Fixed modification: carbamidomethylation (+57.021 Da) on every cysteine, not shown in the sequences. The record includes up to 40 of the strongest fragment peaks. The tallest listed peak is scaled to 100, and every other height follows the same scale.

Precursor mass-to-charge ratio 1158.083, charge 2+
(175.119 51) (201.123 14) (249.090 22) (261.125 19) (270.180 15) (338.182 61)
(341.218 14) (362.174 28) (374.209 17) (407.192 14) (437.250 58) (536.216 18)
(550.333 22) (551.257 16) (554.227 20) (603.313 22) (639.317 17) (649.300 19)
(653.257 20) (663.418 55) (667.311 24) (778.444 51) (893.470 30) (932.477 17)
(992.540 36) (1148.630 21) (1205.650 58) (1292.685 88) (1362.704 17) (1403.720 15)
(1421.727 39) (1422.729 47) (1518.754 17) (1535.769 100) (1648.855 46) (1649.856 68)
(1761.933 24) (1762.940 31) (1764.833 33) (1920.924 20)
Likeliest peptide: AAYTM(+15.99)LLNESGGVVDDLIVYR [almost certain, 99%]
Modified residues: oxidation on M5
Matched intensity: 88%
Cleavages seen: 16 of 20
Neutral mass: 2314.151 Da
Peak annotations:
y14 1535.769
y12 1292.685
y15 13C 1649.856
y2 338.182
y3 437.250
y11 1205.650
y5 663.418
y6 778.444
y1 175.119
y13 13C 1422.729
y15 1648.855
y13 1421.727
y8 992.540
y16 13C 1762.940
y7 893.470
TM(+15.99)L internal 362.174
y16 1761.933
b6 667.311
y4 550.333
b6-CH4SO 603.313
TM(+15.99) internal 249.090
y10 1148.630
b5 554.227
M(+15.99)L internal 261.125
b6-H2O 649.300
b5-H2O 536.216
y14-NH3 1518.754
a6 639.317
M(+15.99)LL internal 374.209
y13-H2O 1403.720
b4 407.192
LLN internal 341.218

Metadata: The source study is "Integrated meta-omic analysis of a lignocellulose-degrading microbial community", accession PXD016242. Conditions of this sample: organism: SEM1b microbial consortium (Ruminiclostridium thermocellum, Coprothermobacter proteolyticus, Methanothermobacter thermautotrophicus and others); material: cells from culture; medium: spruce cellulose medium; time: 18 h. Digestion was done with trypsin. Fragmentation was carried out by HCD, with Q Exactive as the instrument.